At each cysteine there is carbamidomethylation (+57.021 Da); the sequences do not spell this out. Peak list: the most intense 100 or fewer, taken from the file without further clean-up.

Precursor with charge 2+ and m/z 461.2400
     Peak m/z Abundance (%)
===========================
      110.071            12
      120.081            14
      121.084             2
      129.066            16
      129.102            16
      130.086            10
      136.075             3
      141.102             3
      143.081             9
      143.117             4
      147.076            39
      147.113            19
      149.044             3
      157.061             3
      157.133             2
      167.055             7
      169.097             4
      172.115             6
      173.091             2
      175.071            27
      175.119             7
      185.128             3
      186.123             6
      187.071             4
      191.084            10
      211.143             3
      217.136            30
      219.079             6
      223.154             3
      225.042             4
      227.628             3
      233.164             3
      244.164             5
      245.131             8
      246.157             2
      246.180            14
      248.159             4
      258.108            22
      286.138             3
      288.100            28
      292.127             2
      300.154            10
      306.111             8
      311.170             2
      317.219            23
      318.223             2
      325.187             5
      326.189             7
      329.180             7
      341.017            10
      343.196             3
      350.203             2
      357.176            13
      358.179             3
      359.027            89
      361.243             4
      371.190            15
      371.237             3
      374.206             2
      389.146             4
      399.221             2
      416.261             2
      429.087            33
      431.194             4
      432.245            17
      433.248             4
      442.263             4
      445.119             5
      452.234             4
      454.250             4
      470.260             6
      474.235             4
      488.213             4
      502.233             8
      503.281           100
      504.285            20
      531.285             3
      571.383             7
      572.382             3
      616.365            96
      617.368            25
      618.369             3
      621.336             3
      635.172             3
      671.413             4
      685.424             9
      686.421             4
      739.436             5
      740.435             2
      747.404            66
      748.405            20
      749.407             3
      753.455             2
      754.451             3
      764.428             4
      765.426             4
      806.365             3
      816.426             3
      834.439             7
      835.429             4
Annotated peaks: 147.113 is y(1) +K | 246.180 is y(2) +V | 317.219 is y(3) +A | 432.245 is y(4) +D | 503.281 is y(5) +A | 616.365 is y(6) +I | 747.404 is y(7) +M | 374.206 is y(7)(2+) | 834.439 is y(8) +S | 175.071 is b(2) +SS | 306.111 is b(3) +M | 129.102 is y(1)-18 | 130.086 is y(1)-17 | 816.426 is y(8)-18 | 157.061 is b(2)-18 | 288.100 is b(3)-18 | 147.076 is a(2) | 452.234 is prec-18(2+) | 157.133 is int. IA-28 | 185.128 is int. IA | 187.071 is int. AD | 191.084 is int. SM-28 | 217.136 is int. MI-28 | 219.079 is int. SM | 245.131 is int. MI | 258.108 is int. ADA | 286.138 is int. DAV | 300.154 is int. IAD | 357.176 is int. ADAV | 371.190 is int. IADA | 431.194 is int. MIAD | 318.223 is y(3) isotope | 358.179 is int. ADAV isotope | 433.248 is y(4) isotope | 504.285 is y(5) isotope | 617.368 is y(6) isotope | 618.369 is y(6) 2nd isotope | 748.405 is y(7) isotope | 749.407 is y(7) 2nd isotope
Top candidate: SSMIADAVK
Match confidence: 0.99
Modifications: none
Formula: C38H68N10O14S
Precursor mass error: +1.9 ppm
Bond coverage: 8 of 8
Precursor neutral mass: 920.465 Da

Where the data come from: Origin (species): Homo sapiens. Fragmentation | HCD.